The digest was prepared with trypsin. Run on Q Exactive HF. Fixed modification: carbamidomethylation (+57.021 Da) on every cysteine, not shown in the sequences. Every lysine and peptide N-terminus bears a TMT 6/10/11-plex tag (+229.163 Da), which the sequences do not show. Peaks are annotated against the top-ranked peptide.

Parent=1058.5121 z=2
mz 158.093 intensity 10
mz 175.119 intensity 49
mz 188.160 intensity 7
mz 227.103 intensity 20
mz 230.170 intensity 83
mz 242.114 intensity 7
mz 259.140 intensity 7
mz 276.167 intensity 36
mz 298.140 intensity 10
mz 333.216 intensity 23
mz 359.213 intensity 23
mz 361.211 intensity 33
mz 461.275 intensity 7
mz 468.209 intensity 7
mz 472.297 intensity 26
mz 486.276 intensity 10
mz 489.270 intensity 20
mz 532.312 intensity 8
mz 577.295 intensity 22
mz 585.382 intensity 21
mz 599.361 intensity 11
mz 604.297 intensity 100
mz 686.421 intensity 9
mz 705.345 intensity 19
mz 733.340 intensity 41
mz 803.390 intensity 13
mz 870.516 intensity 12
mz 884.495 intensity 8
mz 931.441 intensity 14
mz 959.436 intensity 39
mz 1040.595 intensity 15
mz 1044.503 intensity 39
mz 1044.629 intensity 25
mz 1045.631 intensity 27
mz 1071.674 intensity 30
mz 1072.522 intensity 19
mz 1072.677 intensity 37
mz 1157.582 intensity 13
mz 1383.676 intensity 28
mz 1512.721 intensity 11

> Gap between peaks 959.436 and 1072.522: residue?
The distance between the peaks is 113.086, which fits the residue mass of leucine or isoleucine (L/I), 113.084.

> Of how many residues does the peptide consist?
It has 17 residues.

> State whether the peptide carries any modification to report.
No reportable modification.

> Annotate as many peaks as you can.
| m/z | ion |
|---|---|
| 175.119 | y1 |
| 276.167 | y2 |
| 577.295 | y5 |
| 803.390 | y7 |
| 1044.503 | y10 |
| 1157.582 | y11 |
| 1383.676 | y13 |
| 1512.721 | y14 |
| 361.211 | b1 |
| 489.270 | b2 |
| 604.297 | b3 |
| 733.340 | b4 |
| 959.436 | b6 |
| 1072.522 | b7 |
| 158.093 | y1-NH3 |
| 259.140 | y2-NH3 |
| 333.216 | a1 |
| 461.275 | a2 |
| 705.345 | a4 |
| 931.441 | a6 |
| 227.103 | int. EP |
| 242.114 | int. PGS |
| 298.140 | int. PEA |
| 468.209 | int. PGSPE |
| 230.170 | whole tag |

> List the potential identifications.
MQDEPELPGSPEATETR
Estimated confidence: almost certain
Next best: n/a